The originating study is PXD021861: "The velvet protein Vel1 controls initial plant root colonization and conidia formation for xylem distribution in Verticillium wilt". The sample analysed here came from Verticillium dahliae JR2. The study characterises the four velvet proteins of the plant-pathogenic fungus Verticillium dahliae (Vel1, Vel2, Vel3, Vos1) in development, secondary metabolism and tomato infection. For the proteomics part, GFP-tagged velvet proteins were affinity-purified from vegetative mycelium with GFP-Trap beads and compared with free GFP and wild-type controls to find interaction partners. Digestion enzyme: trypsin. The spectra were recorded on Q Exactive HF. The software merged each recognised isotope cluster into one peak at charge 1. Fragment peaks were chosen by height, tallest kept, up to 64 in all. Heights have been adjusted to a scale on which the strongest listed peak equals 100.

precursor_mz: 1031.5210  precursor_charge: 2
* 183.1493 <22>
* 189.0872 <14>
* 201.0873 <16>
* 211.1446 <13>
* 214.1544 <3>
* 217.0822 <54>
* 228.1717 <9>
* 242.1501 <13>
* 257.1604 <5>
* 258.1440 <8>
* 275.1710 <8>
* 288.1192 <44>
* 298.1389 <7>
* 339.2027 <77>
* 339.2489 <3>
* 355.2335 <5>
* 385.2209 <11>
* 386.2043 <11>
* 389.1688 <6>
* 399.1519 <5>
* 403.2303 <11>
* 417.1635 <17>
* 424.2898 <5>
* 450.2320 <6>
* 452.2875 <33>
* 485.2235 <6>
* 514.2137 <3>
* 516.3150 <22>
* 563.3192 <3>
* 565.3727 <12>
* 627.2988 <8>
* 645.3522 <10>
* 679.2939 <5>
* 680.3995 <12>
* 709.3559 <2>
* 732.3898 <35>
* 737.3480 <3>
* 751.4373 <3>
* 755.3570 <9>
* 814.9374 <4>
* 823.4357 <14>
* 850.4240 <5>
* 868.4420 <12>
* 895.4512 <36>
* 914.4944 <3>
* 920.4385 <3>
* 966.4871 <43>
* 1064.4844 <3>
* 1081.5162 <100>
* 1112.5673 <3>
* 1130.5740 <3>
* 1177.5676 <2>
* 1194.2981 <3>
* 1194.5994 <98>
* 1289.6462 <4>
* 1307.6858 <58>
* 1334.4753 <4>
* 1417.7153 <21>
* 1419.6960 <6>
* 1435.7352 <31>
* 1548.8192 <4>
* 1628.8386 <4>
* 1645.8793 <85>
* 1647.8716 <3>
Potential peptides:
  SEAEPLQLIDAYSELQQK (secure)
Elemental formula: C90H144N22O33
Matched intensity: 91%
Fragment matches:
1081.5162 y9
1194.5994 y10
1645.8793 y14
339.2027 internal PLQ
1307.6858 y11
217.0822 b2
288.1192 b3
966.4871 y8
895.4512 y7
732.3898 y6
452.2875 internal PLQL
1435.7352 y12
516.3150 y4
183.1493 internal PL-CO
417.1635 b4
201.0873 internal EA
823.4357 y14++
189.0872 a2
242.1501 internal LQ
211.1446 internal PL
565.3727 internal PLQLI
868.4420 b8
680.3995 internal PLQLID
386.2043 y3-NH3
403.2303 y3
385.2209 y3-H2O
645.3522 y5
755.3570 b7
627.2988 b6
258.1440 y2-NH3
275.1710 y2
298.1389 internal AEP
389.1688 a4
257.1604 y2-H2O
850.4240 b8-H2O
355.2335 internal LQL
399.1519 b4-H2O
1628.8386 y14-NH3
1548.8192 y13
814.9374 y14-NH3++
214.1544 internal LQ-CO
1064.4844 y9-NH3
737.3480 b7-H2O
514.2137 b5
1177.5676 y10-NH3